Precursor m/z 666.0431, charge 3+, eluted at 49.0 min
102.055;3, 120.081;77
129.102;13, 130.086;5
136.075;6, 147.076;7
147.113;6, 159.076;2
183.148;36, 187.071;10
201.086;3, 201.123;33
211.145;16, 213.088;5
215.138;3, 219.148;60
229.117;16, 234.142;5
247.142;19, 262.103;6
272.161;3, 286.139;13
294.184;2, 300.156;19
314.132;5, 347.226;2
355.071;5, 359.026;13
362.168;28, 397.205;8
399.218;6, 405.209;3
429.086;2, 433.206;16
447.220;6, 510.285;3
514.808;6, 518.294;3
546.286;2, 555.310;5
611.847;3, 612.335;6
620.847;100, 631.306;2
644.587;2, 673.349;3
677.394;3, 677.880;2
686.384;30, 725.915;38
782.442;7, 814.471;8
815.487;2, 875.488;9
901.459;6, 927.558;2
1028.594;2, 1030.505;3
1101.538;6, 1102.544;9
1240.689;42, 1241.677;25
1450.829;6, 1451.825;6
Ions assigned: 120.081 imm(F) | 129.102 y1-H2O+ | 130.086 y1-NH3+ | 147.113 y1+ | 159.076 DA-CO internal | 183.148 LP-CO internal | 187.071 DA internal | 211.145 LP internal | 213.088 PD internal | 215.138 TL internal | 219.148 a2+ | 234.142 y2+ | 247.142 b2+ | 286.139 VDA internal | 300.156 DAL internal | 314.132 PDT internal | 362.168 b3+ | 397.205 DALP internal | 405.209 a4+ | 433.206 b4+ | 514.808 y9++ | 518.294 a5+ | 546.286 b5+ | 555.310 PDTLK internal | 611.847 y11-H2O++ | 612.335 y11-NH3++ | 620.847 y11++ | 677.394 y12++ | 686.384 y6+ | 725.915 y13++ | 814.471 y7+ | 875.488 y16++ | 927.558 y8+ | 1028.594 y9+ | 1240.689 y11+ | 1450.829 y13+ | 1451.825 y13+ isotope
Peptide: FVDALPIPDTLKPVQQSK
Certainty: 99%
Other contenders: none found
PTMs: none; Matched intensity: 77%; Cleavages seen: 12 of 17; Protein's organism: Bacillus subtilis; Order taken from the database: F1-V2, P8-D9, P13-Q16

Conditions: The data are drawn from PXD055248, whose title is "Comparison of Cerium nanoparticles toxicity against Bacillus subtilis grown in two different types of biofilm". The sample comes from Bacillus subtilis. The sample: strain: NCIB3610. Cleavage enzyme: trypsin. Acquired on Q Exactive.